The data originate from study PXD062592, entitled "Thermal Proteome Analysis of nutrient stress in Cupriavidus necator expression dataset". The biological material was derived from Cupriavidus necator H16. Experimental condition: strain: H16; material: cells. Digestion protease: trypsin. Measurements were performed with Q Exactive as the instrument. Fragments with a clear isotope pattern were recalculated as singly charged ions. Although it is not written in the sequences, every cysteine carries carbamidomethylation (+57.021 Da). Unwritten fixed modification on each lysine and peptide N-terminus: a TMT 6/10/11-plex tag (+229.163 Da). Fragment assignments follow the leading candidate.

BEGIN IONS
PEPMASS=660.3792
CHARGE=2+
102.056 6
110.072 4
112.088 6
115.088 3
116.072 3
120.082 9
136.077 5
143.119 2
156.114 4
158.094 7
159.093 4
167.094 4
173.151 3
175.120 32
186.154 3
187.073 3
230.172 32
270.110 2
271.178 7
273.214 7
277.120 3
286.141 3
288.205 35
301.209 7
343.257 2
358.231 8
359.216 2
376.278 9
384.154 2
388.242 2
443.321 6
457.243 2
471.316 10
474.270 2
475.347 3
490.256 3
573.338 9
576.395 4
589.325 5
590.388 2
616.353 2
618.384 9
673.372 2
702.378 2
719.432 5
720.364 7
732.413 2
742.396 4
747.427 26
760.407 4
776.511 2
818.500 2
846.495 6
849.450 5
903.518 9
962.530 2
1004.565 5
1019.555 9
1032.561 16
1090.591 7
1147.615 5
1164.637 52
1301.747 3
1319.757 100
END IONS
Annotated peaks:
ion	m/z
y1 +R	175.120
y2 +I	288.205
y4 +GE	474.270
y5 +V	573.338
y6 +E	702.378
y7 +F	849.450
y8 +L	962.530
y9 +G	1019.555
b1 +A	301.209
b2 +G	358.231
b3 +L	471.316
b4 +F	618.384
b5 +E	747.427
b6 +V	846.495
b7 +G	903.518
b8 +E	1032.561
y1-NH3	158.094
y2-NH3	271.178
y4-NH3	457.243
a1	273.214
a3	443.321
a4	590.388
a5	719.432
a6	818.500
a8	1004.565
parent	1319.757
internal GE	187.073
internal FE	277.120
internal EVG	286.141
imm(E)	102.056
imm(R-NH3)	112.088
imm(F)	120.082
cleaved tag	230.172
First choice: AGLFEVGEIR (0.99)
Modifications: only the fixed ones
Calculated monoisotopic mass: 1318.7448 Da
Share of listed intensity explained: 71%
Cleavages seen: 9 of 9
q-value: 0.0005
Protein match: Aerobic-type carbon monoxide dehydrogenase homolog, large subunit (coxL1, Q0KEI3)
Protein positions: 483-492
Taxon: Cupriavidus necator
Order not fixed by the main ion series: none